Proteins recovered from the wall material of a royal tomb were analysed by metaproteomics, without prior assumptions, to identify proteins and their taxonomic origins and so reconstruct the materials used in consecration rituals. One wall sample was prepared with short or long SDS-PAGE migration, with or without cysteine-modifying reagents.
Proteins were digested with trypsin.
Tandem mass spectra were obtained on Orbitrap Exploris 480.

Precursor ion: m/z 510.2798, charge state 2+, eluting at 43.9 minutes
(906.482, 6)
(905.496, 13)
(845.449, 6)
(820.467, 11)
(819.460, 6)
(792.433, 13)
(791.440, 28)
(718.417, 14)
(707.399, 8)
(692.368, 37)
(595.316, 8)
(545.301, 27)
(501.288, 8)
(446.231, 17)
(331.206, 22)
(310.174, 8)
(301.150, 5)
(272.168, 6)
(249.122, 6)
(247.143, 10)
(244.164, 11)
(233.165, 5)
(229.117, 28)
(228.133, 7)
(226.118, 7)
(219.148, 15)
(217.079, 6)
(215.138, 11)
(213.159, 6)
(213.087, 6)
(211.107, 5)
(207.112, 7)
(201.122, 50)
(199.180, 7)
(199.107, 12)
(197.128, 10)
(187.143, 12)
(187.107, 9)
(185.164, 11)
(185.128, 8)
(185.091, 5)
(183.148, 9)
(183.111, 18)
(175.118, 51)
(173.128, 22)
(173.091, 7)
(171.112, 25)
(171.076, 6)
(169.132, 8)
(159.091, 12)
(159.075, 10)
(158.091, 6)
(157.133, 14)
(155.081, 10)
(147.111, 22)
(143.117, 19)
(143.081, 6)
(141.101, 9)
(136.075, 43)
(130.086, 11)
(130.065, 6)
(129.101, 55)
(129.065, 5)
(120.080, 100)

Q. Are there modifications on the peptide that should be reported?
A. Nope.

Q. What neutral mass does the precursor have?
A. 1018.545 Da = 2 × (m/z − 1.00728).

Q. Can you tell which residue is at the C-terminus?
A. Arginine [R].

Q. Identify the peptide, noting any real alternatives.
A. EVVFVDGVR
Confidence: 0.99
Other contenders: nothing close

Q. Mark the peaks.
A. imm(F) (120.080), y1-NH3 (158.091), y1 (175.118), a2 (201.122), b2-H2O (211.107), b2 (229.117), b3-H2O (310.174), y3 (331.206), y4 (446.231), y5 (545.301), y6 (692.368), y7 (791.440)

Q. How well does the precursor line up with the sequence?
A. The computed m/z is 510.2796; the error is therefore +0.3 ppm.

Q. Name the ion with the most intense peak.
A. The ion imm(F) gives the peak at m/z 120.080; it corresponds to the immonium ion of phenylalanine.

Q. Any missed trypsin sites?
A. Count: 0.